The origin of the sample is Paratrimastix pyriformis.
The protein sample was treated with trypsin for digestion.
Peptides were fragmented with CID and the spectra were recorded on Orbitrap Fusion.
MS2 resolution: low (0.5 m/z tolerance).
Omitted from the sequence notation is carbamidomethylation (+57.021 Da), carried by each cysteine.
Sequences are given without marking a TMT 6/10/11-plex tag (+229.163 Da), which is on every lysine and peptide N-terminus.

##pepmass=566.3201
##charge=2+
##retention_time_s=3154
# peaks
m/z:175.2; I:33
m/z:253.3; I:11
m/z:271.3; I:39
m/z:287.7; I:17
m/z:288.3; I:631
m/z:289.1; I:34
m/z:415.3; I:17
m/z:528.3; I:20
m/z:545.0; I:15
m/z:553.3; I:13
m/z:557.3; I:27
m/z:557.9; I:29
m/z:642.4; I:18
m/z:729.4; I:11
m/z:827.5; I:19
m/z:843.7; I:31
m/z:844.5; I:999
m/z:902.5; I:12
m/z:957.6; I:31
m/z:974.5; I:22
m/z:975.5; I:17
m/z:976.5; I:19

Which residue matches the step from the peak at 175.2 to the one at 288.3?
For a gap of 113.1, the match is leucine or isoleucine (L/I), with residue mass 113.1.

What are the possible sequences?
GQLNSDLR - very high, 99%

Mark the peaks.
| m/z | ion |
|---|---|
| 844.5 | b(6) |
| 288.3 | y(2) |
| 271.3 | y(2)-NH3 |
| 175.2 | y(1) |
| 957.6 | b(7) |
| 557.3 | precursor-H2O(2+) |
| 528.3 | b(3) |
| 642.4 | b(4) |
| 729.4 | b(5) |